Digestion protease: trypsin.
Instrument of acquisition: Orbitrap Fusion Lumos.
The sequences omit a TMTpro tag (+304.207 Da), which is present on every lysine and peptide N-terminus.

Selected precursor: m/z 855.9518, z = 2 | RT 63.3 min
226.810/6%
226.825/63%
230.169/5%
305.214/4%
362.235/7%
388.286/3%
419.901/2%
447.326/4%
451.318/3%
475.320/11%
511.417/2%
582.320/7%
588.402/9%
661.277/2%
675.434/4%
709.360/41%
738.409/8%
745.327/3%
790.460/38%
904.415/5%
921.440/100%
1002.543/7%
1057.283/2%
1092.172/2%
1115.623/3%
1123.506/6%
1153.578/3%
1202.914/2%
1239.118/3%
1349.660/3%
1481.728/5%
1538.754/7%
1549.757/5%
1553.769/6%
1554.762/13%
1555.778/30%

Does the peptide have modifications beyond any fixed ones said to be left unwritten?
No modifications to list.

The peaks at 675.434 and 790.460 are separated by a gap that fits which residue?
Measured gap 115.026 versus residue mass 115.027: a match to aspartate (D).

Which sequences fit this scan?
GLISDPDLNGSYR (99%)

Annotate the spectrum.
whole tag 305.214
b1+ 362.235
a2+ 447.326
b2+ 475.320
b3+ 588.402
b4+ 675.434
y6+ 709.360
b5+ 790.460
y8-NH3+ 904.415
y8+ 921.440
b7+ 1002.543
b8+ 1115.623
y10+ 1123.506
y12+ 1349.660